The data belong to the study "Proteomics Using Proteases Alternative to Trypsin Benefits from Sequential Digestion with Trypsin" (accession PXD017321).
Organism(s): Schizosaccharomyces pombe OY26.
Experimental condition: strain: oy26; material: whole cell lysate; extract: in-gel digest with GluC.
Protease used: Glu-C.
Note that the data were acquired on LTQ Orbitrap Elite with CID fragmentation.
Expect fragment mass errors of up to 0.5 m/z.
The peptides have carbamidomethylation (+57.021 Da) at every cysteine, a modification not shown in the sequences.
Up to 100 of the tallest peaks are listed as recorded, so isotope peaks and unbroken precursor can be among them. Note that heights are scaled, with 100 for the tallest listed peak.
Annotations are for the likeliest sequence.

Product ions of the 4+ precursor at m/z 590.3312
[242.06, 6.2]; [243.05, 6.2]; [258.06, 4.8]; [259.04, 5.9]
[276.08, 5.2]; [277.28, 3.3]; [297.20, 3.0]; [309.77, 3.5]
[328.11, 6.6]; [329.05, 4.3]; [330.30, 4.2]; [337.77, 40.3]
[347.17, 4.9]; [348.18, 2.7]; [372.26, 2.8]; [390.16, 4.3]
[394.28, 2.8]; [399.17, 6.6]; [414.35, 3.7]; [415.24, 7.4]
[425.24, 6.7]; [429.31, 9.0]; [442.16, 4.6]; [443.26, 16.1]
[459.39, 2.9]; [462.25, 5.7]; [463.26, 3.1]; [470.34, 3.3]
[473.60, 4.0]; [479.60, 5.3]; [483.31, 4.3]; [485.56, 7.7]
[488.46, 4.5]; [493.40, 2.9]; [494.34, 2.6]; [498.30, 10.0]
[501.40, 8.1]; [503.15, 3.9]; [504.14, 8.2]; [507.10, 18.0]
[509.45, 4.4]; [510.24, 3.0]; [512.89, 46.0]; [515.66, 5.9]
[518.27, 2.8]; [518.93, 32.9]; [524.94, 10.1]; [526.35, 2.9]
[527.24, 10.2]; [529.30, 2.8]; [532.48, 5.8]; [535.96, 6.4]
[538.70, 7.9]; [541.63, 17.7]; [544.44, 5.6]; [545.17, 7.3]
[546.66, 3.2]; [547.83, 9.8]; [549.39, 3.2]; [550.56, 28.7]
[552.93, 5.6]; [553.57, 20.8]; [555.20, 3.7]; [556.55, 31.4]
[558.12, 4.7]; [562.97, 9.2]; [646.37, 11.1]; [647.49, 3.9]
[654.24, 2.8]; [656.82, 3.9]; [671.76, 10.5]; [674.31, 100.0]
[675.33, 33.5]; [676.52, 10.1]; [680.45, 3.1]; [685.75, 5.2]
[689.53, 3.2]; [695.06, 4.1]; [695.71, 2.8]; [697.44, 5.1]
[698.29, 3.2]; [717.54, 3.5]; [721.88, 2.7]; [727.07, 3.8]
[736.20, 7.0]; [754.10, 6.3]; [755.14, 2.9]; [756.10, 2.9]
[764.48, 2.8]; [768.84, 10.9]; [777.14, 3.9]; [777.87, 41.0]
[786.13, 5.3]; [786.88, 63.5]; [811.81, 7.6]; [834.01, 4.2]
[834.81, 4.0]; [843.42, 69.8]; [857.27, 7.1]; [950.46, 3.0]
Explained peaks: 276.08 [y2], 347.17 [y3], 462.25 [y4], 674.31 [y6], 337.77 [y6++], 483.31 [b4], 646.37 [b5], 786.88 [b14++], 524.94 [b14+++], 843.42 [b15++], 647.49 [b5 iso1], 675.33 [y6 iso1]
Match: RVKVYPILKNGTTTIPDDAKE
How sure: 99%
Modified residues: none
Chemical formula: C105H176N28O33
Theoretical neutral mass: 2357.2955 Da
Precursor error: +0.1 ppm
Backbone bonds with an ion: 7 of 20
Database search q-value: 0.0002
Protein match: Isocitrate dehydrogenase [NAD] subunit 2, mitochondrial (idh2, Q9USP8)
Position in protein: 80-100
Precursor neutral mass: 2357.296 Da
Order not fixed by the main ion series: R1-V4, P6-T14, P16-D17, K20-E21